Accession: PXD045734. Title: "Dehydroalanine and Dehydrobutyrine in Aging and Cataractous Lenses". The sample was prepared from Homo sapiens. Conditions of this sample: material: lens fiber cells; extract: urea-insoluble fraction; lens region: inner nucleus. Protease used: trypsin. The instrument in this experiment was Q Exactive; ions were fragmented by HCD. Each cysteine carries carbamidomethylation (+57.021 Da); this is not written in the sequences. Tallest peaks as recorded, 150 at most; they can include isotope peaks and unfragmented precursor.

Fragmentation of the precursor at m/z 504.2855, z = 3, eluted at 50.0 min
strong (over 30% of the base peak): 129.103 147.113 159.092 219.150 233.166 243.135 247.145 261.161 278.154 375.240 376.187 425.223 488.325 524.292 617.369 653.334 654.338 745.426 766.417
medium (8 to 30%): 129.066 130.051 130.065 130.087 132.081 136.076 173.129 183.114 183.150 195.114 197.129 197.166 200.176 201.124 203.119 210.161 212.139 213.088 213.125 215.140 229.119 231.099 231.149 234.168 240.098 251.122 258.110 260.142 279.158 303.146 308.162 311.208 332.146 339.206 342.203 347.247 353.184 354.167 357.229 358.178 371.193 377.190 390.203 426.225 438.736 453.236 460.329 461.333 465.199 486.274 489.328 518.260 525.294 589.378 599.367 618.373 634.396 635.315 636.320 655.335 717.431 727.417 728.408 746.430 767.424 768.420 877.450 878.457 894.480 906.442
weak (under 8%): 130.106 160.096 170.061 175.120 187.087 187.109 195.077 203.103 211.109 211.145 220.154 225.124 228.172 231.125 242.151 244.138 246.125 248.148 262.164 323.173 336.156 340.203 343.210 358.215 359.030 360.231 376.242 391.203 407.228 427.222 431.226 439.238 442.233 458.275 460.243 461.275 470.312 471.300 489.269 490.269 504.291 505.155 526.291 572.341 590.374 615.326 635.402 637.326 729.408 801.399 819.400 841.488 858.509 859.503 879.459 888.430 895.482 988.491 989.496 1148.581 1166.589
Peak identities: 129.103 y1-H2O | 130.087 y1-NH3 | 147.113 y1 | 200.176 a2 | 201.124 internal EV-CO | 210.161 b2-H2O | 211.109 internal EV-H2O | 211.145 b2-NH3 | 215.140 internal LQ[Deamidated]-CO | 219.150 internal VF-CO | 220.154 internal VF-CO M+1 | 228.172 b2 | 229.119 internal EV | 233.166 internal FL-CO | 234.168 internal FL-CO M+1 | 242.151 internal QL | 243.135 internal LQ[Deamidated] | 244.138 internal LQ[Deamidated] M+1 | 247.145 internal VF | 248.148 internal VF M+1 | 258.110 internal Q[Deamidated]Q | 260.142 y2-H2O | 261.161 internal FL | 262.164 internal FL M+1 | 278.154 y2 | 279.158 y2 M+1 | 342.203 internal LEV | 343.210 internal LEV M+1 | 347.247 a3 | 357.229 b3-H2O | 358.178 internal EVF-H2O | 358.215 b3-NH3 | 360.231 internal VFL | 371.193 internal LQ[Deamidated]Q | 375.240 b3 | 376.187 internal EVF | 376.242 b3 M+1 | 377.190 internal EVF M+1 | 390.203 internal FLQ[Deamidated] | 391.203 internal FLQ[Deamidated] M+1 | 425.223 y3 | 426.225 y3 M+1 | 438.736 y7-H2O 2+ | 439.238 y7-H2O 2+ M+1 | 460.329 a4 | 461.333 a4 M+1 | 470.312 b4-H2O | 471.300 b4-NH3 | 488.325 b4 | 489.269 internal VFLQ[Deamidated] | 489.328 b4 M+1 | 518.260 internal FLQ[Deamidated]Q | 524.292 y4 | 525.294 y4 M+1 | 617.369 b5 | 618.373 b5 M+1 | 653.334 y5 | 654.338 y5 M+1 | 655.335 y5 M+2 | 717.431 a6 | 727.417 b6-H2O | 745.426 b6 | 746.430 b6 M+1 | 766.417 y6 | 767.424 y6 M+1 | 841.488 b7-NH3 | 858.509 b7 | 877.450 y7-NH3 | 878.457 y7-NH3 M+1 | 879.459 y7-NH3 M+2 | 894.480 y7 | 895.482 y7 M+1
Best candidate: KVFLQ[Deamidated]QLEVFMK (confidence 0.99)
Formula: C72H115N15O18S
Error: +5.4 ppm
Matched intensity: 68%
Cleavages seen: 10 of 11
Neutral mass: 1509.835 Da
Residues the ladder does not order: K1-V2